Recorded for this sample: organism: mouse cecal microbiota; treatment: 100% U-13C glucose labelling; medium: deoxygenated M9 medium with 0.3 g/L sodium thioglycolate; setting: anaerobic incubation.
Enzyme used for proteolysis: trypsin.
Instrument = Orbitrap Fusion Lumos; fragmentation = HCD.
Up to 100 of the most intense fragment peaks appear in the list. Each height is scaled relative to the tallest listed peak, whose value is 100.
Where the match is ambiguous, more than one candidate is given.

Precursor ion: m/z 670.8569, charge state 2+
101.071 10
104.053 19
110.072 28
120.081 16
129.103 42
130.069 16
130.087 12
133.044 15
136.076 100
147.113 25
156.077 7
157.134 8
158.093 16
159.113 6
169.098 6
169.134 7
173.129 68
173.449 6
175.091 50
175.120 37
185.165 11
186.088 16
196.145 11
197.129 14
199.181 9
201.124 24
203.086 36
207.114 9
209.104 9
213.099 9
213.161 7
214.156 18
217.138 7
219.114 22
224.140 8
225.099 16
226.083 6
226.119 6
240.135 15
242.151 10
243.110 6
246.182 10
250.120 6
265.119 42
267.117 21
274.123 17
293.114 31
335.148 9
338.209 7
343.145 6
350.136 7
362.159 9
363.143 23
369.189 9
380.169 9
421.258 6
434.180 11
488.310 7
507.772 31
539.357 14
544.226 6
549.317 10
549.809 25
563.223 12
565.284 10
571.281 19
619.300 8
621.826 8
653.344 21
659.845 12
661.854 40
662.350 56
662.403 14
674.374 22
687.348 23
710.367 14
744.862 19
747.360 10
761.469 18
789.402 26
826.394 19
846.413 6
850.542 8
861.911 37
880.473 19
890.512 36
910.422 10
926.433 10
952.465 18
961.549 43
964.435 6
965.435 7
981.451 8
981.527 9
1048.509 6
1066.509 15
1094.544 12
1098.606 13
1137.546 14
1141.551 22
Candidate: QNHAEVLQFVR, 99%
PTMs: none
Molecular formula: C59H93N19O17
Calculated monoisotopic mass: 1339.6997 Da
Explained intensity: 27%
Backbone bonds with an ion: 8 of 10
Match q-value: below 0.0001
Neutral mass: 1339.699 Da
Order not shown by the fragments: Q1-N2, F9-V10
Annotated peaks: 662.350 (prec-NH3^2); 961.549 (y8); 661.854 (prec-H2O^2); 175.120 (y1); 890.512 (y7); 110.072 (imm H); 549.809 (y9^2); 363.143 (b3-NH3); 761.469 (y6); 158.093 (y1-NH3); 120.081 (imm F); 225.099 (b2-H2O); 662.403 (y5); 1098.606 (y9); 563.223 (b5-NH3); 434.180 (b4-NH3); 101.071 (a1); 549.317 (y4); 380.169 (b3); 362.159 (b3-H2O); 226.083 (b2-NH3); 421.258 (y3); 243.110 (b2)